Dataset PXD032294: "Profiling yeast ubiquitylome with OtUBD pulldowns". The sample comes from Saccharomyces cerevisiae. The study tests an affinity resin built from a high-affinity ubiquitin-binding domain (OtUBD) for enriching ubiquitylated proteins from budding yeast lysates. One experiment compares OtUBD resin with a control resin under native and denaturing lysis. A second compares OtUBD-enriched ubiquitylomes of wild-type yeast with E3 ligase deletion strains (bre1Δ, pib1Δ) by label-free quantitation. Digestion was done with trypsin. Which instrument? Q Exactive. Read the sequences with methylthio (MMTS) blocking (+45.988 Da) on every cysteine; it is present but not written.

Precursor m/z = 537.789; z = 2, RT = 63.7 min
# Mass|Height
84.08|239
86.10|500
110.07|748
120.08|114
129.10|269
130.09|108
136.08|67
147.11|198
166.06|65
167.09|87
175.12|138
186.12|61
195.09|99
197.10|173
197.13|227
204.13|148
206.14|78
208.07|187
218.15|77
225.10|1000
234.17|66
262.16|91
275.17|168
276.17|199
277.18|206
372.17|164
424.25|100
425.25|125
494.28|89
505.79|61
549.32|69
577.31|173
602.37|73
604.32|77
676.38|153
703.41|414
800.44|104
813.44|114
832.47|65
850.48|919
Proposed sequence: SHFTNIISR, 99%
Elemental formula: C47H75N15O14; Calculated mass: 1073.5618 Da; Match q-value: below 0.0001; Protein match: Nucleoporin NUP192 (NUP192, P47054); Location: 1284-1292; Measured neutral mass: 1073.563 Da
Peak identities: 225.10 (b2) | 850.48 (y7) | 110.07 (Imm-H) | 86.10 (Imm-L/I) | 703.41 (y6) | 197.10 (a2) | 372.17 (b3) | 175.12 (y1) | 120.08 (Imm-F) | 494.28 (y8^2) | 602.37 (y5) | 832.47 (y7-18)